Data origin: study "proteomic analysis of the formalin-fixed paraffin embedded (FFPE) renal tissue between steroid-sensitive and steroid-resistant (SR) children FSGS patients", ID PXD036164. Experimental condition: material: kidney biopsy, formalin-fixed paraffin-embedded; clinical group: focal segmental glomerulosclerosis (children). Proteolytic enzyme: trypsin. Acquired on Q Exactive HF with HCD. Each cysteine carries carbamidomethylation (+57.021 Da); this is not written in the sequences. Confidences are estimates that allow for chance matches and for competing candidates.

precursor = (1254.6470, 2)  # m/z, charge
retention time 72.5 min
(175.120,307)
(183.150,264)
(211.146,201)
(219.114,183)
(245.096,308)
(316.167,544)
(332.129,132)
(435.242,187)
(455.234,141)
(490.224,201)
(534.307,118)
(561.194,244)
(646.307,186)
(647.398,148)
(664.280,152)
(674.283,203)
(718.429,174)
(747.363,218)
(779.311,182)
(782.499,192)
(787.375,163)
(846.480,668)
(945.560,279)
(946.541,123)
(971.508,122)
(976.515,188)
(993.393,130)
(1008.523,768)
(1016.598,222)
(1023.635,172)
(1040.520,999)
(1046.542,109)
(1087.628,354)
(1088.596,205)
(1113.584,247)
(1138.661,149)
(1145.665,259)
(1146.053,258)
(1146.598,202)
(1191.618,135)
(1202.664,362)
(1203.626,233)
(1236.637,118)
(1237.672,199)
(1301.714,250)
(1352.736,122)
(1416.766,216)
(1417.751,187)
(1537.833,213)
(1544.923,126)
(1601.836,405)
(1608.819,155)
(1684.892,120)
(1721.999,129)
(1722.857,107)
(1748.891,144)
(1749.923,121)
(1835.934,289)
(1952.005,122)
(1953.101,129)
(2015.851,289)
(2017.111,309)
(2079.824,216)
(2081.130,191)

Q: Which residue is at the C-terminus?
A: Arginine [R].

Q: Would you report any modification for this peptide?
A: Yes, modified as follows: oxidation on M6 and oxidation on M22.

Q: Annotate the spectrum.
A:
y20(2+)	1040.520
y20-CH4SO(2+)	1008.523
y8	846.480
b3	316.167
y16	1601.836
y12	1202.664
y11	1087.628
y1	175.120
y18	1835.934
y9	945.560
y13	1301.714
y10	1016.598
y14	1416.766
y16-CH4SO	1537.833
y3	435.242
b2	219.114
y6	718.429
y11-CH4SO	1023.635
internal PM[+15.9949]SFGQ	664.280
y12-CH4SO	1138.661
y5	647.398
y17	1748.891
internal PLPM[+15.9949]	455.234
internal PM[+15.9949]S	332.129
y4	534.307

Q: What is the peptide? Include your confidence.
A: AFPLPM[+15.9949]SFGQDVDAAVGAALVM[+15.9949]LR 99%

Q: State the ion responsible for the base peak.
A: At m/z 1040.520 the ion is y20(2+), which denotes the last 20 residues (PMSFGQDVDAAVGAALVMLR), charge 2+.

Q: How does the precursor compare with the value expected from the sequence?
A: The computed m/z is 1254.6349; the error is therefore +9.6 ppm.

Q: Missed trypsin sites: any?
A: No, none.